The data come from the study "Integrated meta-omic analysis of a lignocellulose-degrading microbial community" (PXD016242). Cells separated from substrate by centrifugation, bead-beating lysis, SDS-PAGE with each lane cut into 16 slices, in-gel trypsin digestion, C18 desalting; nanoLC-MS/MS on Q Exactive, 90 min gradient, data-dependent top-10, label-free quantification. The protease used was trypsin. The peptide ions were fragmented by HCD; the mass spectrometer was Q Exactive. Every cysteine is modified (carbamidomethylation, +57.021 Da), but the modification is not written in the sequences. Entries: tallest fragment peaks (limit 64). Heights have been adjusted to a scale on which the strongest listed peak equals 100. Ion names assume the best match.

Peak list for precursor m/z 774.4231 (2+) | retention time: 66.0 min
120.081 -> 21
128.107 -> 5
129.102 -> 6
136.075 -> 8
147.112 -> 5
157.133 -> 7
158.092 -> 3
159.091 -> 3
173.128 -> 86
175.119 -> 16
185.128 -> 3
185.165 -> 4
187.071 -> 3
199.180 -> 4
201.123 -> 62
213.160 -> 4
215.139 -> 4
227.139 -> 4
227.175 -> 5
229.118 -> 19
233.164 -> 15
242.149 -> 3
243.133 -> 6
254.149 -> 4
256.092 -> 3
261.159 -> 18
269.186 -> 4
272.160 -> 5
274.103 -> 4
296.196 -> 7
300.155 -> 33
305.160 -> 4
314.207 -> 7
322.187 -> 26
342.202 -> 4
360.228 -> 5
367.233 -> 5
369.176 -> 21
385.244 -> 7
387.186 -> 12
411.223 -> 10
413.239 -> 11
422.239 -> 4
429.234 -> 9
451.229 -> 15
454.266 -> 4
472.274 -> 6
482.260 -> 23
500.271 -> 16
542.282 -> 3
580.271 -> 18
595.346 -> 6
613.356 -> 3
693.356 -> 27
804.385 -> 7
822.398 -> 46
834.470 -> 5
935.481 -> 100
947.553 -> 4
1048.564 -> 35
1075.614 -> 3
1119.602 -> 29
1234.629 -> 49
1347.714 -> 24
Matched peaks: 175.12 = y1, 322.19 = y2, 451.23 = y3, 580.27 = y4, 693.36 = y5, 822.40 = y6, 935.48 = y7, 1048.56 = y8, 1119.60 = y9, 1234.63 = y10, 1347.71 = y11, 201.12 = b2, 314.21 = b3, 429.23 = b4, 500.27 = b5, 613.36 = b6, 158.09 = y1-17, 305.16 = y2-17, 804.39 = y6-18, 296.20 = b3-18, 411.22 = b4-18, 482.26 = b5-18, 595.35 = b6-18, 173.13 = a2, 472.27 = a5, 157.13 = int AI-28, 185.13 = int AI, 187.07 = int DA, 199.18 = int II-28, 215.14 = int LE-28, 227.18 = int II, 229.12 = int ID, 243.13 = int LE, 300.16 = int IDA, 342.20 = int IID, 413.24 = int IIDA, 120.08 = F immonium
Matches:
1. SIIDAILELEEFR, 99%
Chemical formula: C70H114N16O23; Cleavages seen: 11 of 12; Protein: UDP-N-acetylglucosamine 2-epimerase (Non-hydrolyzing) (wecB, A0A7J4MWT5); Protein's organism: Methanothermobacter thermautotrophicus; Observed mass: 1546.832 Da